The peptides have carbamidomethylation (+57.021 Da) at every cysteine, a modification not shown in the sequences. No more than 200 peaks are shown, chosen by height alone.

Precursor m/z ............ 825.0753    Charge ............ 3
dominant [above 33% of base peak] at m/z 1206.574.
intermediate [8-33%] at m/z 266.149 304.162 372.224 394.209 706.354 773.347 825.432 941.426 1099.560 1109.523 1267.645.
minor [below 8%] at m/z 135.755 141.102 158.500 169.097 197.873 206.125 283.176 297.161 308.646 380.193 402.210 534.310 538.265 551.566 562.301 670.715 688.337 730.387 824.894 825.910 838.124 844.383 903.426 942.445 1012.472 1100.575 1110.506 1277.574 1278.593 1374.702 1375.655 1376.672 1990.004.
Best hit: QRMNERLM[Oxidation]MNAPGESIGVAQPK
Conf.: 0.30
Other candidates: QRM[Oxidation]NERLMMNAPGESIGVAQPK [0.25]; other [0.45]
Same sequence; the site is what is uncertain.
Peak annotations (best match):
mz,ion
141.10,int AP-CO
169.10,int AP
372.22,y3+
538.27,b8++
773.35,b13++
1206.57,b9+
1267.65,y13+

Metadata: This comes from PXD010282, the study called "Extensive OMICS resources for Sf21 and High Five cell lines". Species in the dataset: Spodoptera frugiperda and Trichoplusia ni. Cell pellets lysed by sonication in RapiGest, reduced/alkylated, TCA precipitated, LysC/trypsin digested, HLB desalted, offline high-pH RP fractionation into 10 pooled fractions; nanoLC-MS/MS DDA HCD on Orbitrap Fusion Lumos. The sample: strain: High Five; material: cells; extract: tryptic peptides, high pH reversed-phase prefractionated; method: MaxQuant Andromeda peak list, HCD FTMS. Proteins were digested with trypsin. Where isotope peaks gave a fragment's charge, it was converted to its singly charged m/z.